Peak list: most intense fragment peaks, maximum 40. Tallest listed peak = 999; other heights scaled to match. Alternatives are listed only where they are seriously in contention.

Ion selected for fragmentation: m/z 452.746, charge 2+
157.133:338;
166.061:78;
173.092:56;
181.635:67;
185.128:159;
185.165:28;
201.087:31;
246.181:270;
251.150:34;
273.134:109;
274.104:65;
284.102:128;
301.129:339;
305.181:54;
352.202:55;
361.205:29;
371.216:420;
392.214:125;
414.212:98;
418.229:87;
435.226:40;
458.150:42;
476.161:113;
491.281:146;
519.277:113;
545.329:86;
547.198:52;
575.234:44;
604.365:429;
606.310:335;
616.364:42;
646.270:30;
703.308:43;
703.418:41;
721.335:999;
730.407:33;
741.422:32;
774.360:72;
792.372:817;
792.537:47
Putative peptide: YHLVSGTK
Est. probability: 99%
Not ruled out: none found
Molecular formula: C41H65N11O12 | Calculated mass: 903.4814 Da | Share of listed intensity explained: 29% | Bond coverage: 5 of 7 | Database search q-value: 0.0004 | Protein's organism: Saccharomyces cerevisiae
Ion assignments: {"604.365": "y6", "371.216": "y7 2+", "301.129": "b2", "491.281": "y5", "392.214": "y4", "273.134": "a2", "414.212": "b3", "305.181": "y3", "741.422": "y7"}
Further peaks fit a co-eluting peptide: LADSTGDVK, charge 2, m/z 453.23; its peaks: b2 185.128, y2 246.181, y3 361.205, y4 418.229, y5 519.277, y6 606.310, y7 721.335, y8 792.372

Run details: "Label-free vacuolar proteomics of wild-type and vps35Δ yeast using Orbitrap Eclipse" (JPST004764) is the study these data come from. Species: Saccharomyces cerevisiae. Proteins were subjected to digestion with trypsin. Fragment spectra were generated by HCD and measured on Orbitrap Eclipse.